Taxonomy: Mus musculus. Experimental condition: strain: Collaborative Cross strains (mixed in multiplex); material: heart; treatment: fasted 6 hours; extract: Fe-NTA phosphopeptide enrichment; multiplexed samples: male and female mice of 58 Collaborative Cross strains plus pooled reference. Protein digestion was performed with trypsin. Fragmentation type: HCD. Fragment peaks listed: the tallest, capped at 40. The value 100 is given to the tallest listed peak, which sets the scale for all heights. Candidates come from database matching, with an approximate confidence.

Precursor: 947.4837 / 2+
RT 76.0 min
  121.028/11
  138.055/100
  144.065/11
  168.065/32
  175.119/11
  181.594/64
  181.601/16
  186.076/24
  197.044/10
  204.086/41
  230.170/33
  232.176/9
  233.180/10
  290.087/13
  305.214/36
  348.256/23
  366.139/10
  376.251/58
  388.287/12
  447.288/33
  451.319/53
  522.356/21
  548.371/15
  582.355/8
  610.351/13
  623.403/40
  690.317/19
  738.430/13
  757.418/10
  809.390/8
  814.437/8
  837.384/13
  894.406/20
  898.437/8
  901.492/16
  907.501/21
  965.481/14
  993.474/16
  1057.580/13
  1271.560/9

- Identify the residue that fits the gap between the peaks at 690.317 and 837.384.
  Delta = 147.067; match: phenylalanine (F) (residue mass 147.068).

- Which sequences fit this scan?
  (+304.21)-AAY(+79.97)FGVYDTAK(+304.21)
P(correct): 99%

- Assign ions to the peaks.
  {"305.214": "tag ion", "348.256": "a1", "376.251": "b1", "447.288": "b2", "451.319": "y1", "522.356": "y2", "623.403": "y3", "690.317": "b3", "738.430": "y4", "809.390": "a4", "837.384": "b4", "894.406": "b5", "901.492": "y5", "965.481": "a6", "993.474": "b6", "1057.580": "y7", "1271.560": "b8"}

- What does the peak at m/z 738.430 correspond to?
  At m/z 738.430 the ion is y4, which denotes the last 4 residues (DTAK), charge 1+.

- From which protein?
  ADP/ATP translocase 1 (Slc25a4, P48962), residues 189 to 199.